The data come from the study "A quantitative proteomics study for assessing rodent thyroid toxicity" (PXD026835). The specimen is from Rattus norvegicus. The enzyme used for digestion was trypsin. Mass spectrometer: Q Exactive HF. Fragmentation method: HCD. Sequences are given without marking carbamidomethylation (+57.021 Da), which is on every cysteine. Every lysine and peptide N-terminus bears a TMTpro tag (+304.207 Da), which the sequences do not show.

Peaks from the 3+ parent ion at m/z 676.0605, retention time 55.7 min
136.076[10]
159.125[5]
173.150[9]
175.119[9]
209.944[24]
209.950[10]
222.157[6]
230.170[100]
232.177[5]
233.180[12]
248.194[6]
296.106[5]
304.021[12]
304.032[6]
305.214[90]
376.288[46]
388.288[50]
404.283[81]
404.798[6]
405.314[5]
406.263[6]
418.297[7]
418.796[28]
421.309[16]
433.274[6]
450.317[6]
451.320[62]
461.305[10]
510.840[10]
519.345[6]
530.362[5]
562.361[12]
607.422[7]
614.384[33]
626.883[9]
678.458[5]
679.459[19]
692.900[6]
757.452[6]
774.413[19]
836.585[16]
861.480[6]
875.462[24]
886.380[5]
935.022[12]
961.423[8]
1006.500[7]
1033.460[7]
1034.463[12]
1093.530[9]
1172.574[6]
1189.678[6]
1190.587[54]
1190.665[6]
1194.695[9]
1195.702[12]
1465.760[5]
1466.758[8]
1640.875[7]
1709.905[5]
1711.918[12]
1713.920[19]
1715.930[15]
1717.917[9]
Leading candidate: VKPSMTCYK
Confidence: confident
Mods: only the fixed ones
Calculated monoisotopic mass: 2025.1573 Da
Error: +1.2 ppm
Explained intensity: 48%
Cleavages seen: 8 of 8
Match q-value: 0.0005
Peak labels:
136.076 imm Y
305.214 cleaved tag
376.288 a1
404.283 b1
418.796 b2++
451.320 y1
510.840 b4++
614.384 y2
626.883 b6++
774.413 y3
836.585 b2
875.462 y4
1006.500 y5
1093.530 y6
1172.574 y7-H2O
1190.587 y7